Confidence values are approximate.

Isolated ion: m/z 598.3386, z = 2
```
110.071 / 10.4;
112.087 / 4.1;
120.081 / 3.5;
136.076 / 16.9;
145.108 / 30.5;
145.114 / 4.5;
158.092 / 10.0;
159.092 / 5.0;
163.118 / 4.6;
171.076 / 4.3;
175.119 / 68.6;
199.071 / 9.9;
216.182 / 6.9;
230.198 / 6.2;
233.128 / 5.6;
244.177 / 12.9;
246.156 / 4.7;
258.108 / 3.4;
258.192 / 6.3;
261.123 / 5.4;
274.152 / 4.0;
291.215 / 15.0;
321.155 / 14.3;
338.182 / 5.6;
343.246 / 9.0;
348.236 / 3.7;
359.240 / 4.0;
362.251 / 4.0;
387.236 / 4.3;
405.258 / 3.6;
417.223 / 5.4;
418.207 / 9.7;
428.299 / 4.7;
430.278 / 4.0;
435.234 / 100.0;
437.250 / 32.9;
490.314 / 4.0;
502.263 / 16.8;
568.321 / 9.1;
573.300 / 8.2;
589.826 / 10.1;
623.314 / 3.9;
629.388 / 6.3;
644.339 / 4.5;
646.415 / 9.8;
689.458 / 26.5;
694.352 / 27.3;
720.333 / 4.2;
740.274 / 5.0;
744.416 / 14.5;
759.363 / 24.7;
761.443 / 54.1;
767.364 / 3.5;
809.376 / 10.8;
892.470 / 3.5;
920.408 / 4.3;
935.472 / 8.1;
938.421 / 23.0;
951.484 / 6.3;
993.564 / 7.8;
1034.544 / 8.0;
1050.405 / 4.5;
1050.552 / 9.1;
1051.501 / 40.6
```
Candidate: [iTRAQ4plex]-VVFRDPYR (99%)
Mods: an iTRAQ 4-plex tag on the N-terminus; Mass error: -0.4 ppm; Share of listed intensity explained: 51%; Precursor neutral mass: 1194.663 Da; Order not shown by the fragments: none
Annotation:
m/z 112.09: imm(R-NH3)
m/z 120.08: imm(F)
m/z 136.08: imm(Y)
m/z 145.11: cleaved tag
m/z 158.09: y1-NH3
m/z 175.12: y1
m/z 216.18: a1
m/z 233.13: int(PY-CO)
m/z 244.18: b1
m/z 261.12: int(PY)
m/z 321.16: y2-NH3
m/z 338.18: y2
m/z 343.25: b2
m/z 417.22: y3-H2O
m/z 418.21: y3-NH3
m/z 435.23: y3
m/z 490.31: b3
m/z 589.83: prec-NH3++
m/z 629.39: b4-NH3
m/z 646.42: b4
m/z 744.42: b5-NH3
m/z 761.44: b5
m/z 935.47: y7-NH3

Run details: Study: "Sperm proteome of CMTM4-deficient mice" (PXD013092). The biological material was derived from Mus musculus. Sample conditions: material: sperm; itraq mix: Cmtm4 knockout and wild type. Proteins were proteolysed with trypsin. Note that the instrument was Q Exactive.